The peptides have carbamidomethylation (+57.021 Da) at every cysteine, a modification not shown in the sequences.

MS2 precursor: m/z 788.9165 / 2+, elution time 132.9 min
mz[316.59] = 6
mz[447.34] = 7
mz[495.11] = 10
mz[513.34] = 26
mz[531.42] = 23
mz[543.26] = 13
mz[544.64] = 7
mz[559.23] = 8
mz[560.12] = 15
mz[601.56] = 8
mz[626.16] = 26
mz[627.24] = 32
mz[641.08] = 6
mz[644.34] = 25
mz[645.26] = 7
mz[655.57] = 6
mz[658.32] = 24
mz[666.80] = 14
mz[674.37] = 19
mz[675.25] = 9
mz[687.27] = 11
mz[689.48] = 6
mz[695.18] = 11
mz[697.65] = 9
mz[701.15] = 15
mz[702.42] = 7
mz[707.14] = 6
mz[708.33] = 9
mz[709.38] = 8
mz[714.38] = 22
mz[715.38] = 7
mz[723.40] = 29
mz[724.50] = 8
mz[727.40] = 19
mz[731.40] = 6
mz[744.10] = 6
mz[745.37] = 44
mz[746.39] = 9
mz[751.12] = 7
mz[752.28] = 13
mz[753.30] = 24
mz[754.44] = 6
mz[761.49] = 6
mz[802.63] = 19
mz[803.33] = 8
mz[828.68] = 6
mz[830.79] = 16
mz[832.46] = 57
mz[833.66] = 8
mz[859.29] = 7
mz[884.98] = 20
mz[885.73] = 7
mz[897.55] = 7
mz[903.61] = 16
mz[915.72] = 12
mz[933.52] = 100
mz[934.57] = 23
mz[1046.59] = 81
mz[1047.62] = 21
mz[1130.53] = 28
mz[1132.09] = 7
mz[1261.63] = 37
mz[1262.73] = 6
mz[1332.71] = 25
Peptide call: DNTSIITSAGGLMALL - 0.99
Mods: none | Elemental formula: C67H117N17O24S | Calculated mass: 1575.8178 Da | Mass error: +0.4 ppm | Share of listed intensity explained: 52% | Bonds covered: 7 of 15 | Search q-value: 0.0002 | Protein: 26S proteasome regulatory subunit rpn2 (rpn2, O74762) | Protein's organism: Schizosaccharomyces pombe | Precursor neutral mass: 1575.818 Da | Residues whose order the peaks leave open: D1-I5, S8-A9, G10-L12
Ion assignments:
y4 447.34
y7 674.37
y9 832.46
y10 933.52
y11 1046.59
b6 644.34
b12 1130.53
b13 1261.63
b14 1332.71
b5-H2O 513.34
b6-NH3 627.24
b7-H2O 727.40
b7 or y8 745.37
b6 isotope 645.26
y7 isotope 675.25
y10 isotope 934.57
y11 isotope 1047.62
b13 isotope 1262.73

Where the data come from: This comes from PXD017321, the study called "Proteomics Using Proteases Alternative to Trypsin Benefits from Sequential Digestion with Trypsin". Organism of origin: Schizosaccharomyces pombe OY26. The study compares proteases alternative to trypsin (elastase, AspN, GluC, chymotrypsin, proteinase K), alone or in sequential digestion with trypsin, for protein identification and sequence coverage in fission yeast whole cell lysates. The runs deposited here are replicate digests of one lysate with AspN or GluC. Recorded for this sample: strain: oy26; material: whole cell lysate; extract: in-gel digest with AspN. The proteins underwent Asp-N digestion. Precursors were fragmented using CID; instrument: LTQ Orbitrap Elite. Fragment tolerance: 0.5 m/z.